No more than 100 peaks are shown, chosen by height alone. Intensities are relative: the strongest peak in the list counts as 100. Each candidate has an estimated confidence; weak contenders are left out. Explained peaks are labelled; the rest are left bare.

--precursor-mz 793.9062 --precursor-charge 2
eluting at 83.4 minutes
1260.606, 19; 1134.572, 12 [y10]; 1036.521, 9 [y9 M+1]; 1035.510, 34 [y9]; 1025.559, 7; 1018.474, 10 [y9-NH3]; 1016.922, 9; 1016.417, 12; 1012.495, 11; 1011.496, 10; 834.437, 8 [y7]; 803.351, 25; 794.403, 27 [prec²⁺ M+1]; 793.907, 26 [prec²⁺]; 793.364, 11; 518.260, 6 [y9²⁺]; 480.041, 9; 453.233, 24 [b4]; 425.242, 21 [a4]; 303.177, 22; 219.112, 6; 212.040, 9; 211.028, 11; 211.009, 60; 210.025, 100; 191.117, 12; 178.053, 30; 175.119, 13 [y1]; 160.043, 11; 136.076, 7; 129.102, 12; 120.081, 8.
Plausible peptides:
#1 (-17.03)-QDIIVSNSEDKSIR, strong
Molecular formula: C66H111N19O26
Error: +1.9 ppm
Share of listed intensity explained: 32%
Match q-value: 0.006
Residues the ladder does not order: Q1-I4, S6-N7, S8-I13

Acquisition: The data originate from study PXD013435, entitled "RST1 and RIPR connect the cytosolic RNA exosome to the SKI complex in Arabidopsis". The analysed material came from Arabidopsis thaliana. Sample conditions: strain: Col-0; material: flower buds. The proteins had been digested by trypsin. The mass spectrometer was Q Exactive.